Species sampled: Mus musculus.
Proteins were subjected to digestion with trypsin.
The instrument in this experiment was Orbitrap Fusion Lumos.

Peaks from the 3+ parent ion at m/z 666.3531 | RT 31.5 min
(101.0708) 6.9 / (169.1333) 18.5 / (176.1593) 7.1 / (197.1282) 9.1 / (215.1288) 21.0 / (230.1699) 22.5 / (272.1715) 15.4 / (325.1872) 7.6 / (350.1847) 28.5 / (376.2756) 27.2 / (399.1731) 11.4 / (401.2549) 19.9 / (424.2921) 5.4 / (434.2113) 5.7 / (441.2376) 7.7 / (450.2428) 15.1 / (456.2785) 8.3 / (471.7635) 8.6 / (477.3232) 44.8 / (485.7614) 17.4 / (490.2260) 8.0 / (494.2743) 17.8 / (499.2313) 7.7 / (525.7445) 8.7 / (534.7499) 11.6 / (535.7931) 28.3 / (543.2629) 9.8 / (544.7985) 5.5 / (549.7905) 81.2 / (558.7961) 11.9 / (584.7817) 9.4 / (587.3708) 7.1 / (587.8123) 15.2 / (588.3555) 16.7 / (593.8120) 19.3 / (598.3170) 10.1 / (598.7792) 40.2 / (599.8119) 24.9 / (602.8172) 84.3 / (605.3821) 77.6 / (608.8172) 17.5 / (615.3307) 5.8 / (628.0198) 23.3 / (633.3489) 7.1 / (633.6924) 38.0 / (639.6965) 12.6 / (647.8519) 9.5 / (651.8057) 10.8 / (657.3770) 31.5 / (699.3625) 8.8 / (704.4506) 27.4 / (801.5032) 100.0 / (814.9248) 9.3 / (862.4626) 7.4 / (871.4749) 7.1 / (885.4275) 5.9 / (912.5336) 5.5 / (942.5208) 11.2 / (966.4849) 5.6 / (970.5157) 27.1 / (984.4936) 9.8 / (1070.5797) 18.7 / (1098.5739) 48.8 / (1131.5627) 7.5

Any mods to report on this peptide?
Yes, the following: a TMT 6/10/11-plex tag on the N-terminus, phosphorylation on S1 and a TMT 6/10/11-plex tag on K13.

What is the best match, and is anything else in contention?
1) [TMT6plex]-S[Phospho]REDLSAQPVQTK[TMT6plex], 98%

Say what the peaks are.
[(101.07, "imm. Q"), (169.13, "PV-CO internal"), (197.13, "PV internal"), (230.17, "tag ion"), (325.19, "QPV internal"), (350.18, "b4-H3PO4++"), (376.28, "y1"), (399.17, "b4++"), (401.25, "y5++"), (450.24, "b6-H3PO4++"), (456.28, "y6-H2O++"), (477.32, "y2"), (485.76, "b7-H3PO4++"), (490.23, "b6-H2O++"), (499.23, "b6++"), (525.74, "b7-H2O++"), (534.75, "b7++"), (549.79, "b8-H3PO4++"), (587.37, "y3-H2O"), (588.36, "y3-NH3"), (598.32, "b9-H3PO4++"), (598.78, "b8++"), (605.38, "y3"), (633.69, "parent-H3PO4+++"), (647.85, "b10-H3PO4++"), (699.36, "b4-H3PO4"), (704.45, "y4"), (801.50, "y5"), (912.53, "y6-NH3"), (970.52, "b7-H3PO4"), (1098.57, "b8-H3PO4")]

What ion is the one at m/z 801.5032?
Assignment for m/z 801.5032: y5, i.e. the last 5 residues (PVQTK), charge 1+.

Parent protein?
Tight junction protein 1 (Tjp1, P39447), residues 617 to 629.

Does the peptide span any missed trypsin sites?
Yes: after R2 (1 in all).